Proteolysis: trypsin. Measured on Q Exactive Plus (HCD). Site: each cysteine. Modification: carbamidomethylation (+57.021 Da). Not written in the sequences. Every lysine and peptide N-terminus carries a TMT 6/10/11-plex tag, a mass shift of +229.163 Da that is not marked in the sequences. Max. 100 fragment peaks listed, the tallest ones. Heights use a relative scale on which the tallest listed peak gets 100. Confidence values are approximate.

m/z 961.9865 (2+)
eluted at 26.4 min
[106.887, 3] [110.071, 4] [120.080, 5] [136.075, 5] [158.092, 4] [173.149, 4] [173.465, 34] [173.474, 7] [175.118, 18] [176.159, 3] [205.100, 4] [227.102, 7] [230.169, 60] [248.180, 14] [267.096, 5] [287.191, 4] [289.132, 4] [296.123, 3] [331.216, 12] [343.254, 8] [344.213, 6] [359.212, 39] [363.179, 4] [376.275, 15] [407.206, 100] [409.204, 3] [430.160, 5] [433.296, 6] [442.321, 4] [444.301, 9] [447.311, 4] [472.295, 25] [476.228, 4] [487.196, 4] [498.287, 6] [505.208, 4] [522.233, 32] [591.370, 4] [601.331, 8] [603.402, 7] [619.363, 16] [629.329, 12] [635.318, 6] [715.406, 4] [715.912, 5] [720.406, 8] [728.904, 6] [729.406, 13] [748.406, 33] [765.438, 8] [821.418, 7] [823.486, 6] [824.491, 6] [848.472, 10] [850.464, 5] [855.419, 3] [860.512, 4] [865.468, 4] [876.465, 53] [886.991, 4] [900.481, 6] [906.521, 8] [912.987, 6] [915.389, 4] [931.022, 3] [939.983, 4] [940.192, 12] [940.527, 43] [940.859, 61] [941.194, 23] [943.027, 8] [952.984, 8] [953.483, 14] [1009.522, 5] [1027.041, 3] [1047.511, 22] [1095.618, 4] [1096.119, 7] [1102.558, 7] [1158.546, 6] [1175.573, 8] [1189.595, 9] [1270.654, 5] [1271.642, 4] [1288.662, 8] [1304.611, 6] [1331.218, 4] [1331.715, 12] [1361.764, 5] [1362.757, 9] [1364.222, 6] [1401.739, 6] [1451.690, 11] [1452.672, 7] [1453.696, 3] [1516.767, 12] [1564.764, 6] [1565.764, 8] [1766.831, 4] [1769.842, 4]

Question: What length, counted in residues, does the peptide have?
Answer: Peptide length = 14 residues.

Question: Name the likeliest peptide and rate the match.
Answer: EIFEQPESVIN(deam)TMR (very high)

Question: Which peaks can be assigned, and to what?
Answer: immonium F (120.08) | y1-NH3 (158.09) | y1 (175.12) | int PE (227.10) | intact tag (230.17) | y2-NH3 (289.13) | a1 (331.22) | b1 (359.21) | y3 (407.21) | a2 (444.30) | b2 (472.30) | y4-NH3 (505.21) | y4 (522.23) | a3 (591.37) | b3 (619.36) | y5 (635.32) | a4 (720.41) | b4 (748.41) | y7 (821.42) | a5 (848.47) | b5 (876.47) | p-H2O++ (952.98) | p-NH3++ (953.48) | y9 (1047.51) | b7 (1102.56) | y10-NH3 (1158.55) | y10 (1175.57) | b8 (1189.60) | b9-H2O (1270.65) | b9-NH3 (1271.64) | b9 (1288.66) | y11 (1304.61) | b10 (1401.74) | y12 (1451.69) | b11 (1516.77) | y13 (1564.76) | y13 isotope (1565.76)

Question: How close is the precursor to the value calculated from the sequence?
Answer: Expected m/z 961.9902; deviation -3.8 ppm.

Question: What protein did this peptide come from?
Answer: glutamine--fructose-6-phosphate transaminase (isomerizing) (CTHT_0003740, G0RZP9, Chaetomium thermophilum), residues 398 to 411.

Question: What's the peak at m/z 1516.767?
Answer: The peak at m/z 1516.767 is b11: the first 11 residues (EIFEQPESVIN), charge 1+.

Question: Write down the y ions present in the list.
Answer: y1, y3, y4, y5, y7, y9, y10, y11, y12 and y13.